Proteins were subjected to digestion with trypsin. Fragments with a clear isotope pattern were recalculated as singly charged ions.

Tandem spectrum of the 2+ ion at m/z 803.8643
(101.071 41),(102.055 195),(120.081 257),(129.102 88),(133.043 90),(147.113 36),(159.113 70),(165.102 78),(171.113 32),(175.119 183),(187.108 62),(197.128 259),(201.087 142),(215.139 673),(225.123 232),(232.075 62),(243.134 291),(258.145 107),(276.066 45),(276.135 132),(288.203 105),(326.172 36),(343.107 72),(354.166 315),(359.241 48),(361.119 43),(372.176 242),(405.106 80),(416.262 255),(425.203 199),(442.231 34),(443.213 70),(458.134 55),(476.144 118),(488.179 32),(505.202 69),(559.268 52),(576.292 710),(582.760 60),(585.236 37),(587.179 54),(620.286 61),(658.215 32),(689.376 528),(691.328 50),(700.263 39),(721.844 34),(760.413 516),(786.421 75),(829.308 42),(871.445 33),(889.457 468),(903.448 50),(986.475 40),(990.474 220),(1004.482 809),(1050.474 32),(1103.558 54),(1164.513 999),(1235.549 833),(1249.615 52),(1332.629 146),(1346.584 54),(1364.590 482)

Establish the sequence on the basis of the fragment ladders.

Converting the precursor at m/z 803.8643 (2+) to neutral mass gives 1605.714 Da.

The y series is read from the C-terminus and starts from water plus a proton (19.018):
y1 175.119: +156.101 = R
y2 288.203: +113.084 = L/I
y3 359.241: +71.038 = A
y4 416.262: +57.021 = G
y5 576.292: +160.030 = C(+57.02)
y6 689.376: +113.084 = L/I
y7 760.413: +71.037 = A
y8 889.457: +129.044 = E
y9 1004.482: +115.025 = D
y10 1164.513: +160.031 = C(+57.02)
y11 1235.549: +71.036 = A
y12 1364.590: +129.041 = E
What is left from the last y ion to MH+: 242.13 = a gap that fits E + L/I, or K + N (order open)

b series, reading in from the N-terminus, initial value a proton (1.007):
b2 243.134: +242.127 = a gap that fits E + L/I, or K + N (order open)
b3 372.176: +129.042 = E
b4 443.213: +71.037 = A

Putting the steps together: <gap 242.127>EAC[Carbamidomethyl]DEALC[Carbamidomethyl]GALR. This is not a full sequence. Each L may be isoleucine.

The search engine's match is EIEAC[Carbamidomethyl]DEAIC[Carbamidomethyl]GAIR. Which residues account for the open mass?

EI accounts for the 242.127 gap (calc. 242.127).
Whole peptide: calculated 1605.713 Da, measured 1605.714.

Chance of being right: 0.99
Explained peaks:
1164.513  y10
1235.549  y11
1004.482  y9
576.292  y5
215.139  a2
689.376  y6
760.413  y7
1364.590  y12
889.457  y8
354.166  b3-H2O
243.134  b2
416.262  y4
372.176  b3
225.123  b2-H2O
425.203  b4-H2O
102.055  a1
175.119  y1
201.087  EA internal
476.144  EAC[Carbamidomethyl]D internal
288.203  y2
133.043  imm. C(cam)
405.106  C[Carbamidomethyl]DE internal
343.107  EAC[Carbamidomethyl]-H2O internal
443.213  b4
232.075  AC[Carbamidomethyl] internal
582.760  y10^2
1346.584  y12-H2O
559.268  y5-NH3
359.241  y3
276.066  C[Carbamidomethyl]D internal
361.119  EAC[Carbamidomethyl] internal
829.308  b7-H2O
986.475  y9-H2O
700.263  b6-H2O
585.236  b5-H2O
871.445  y8-H2O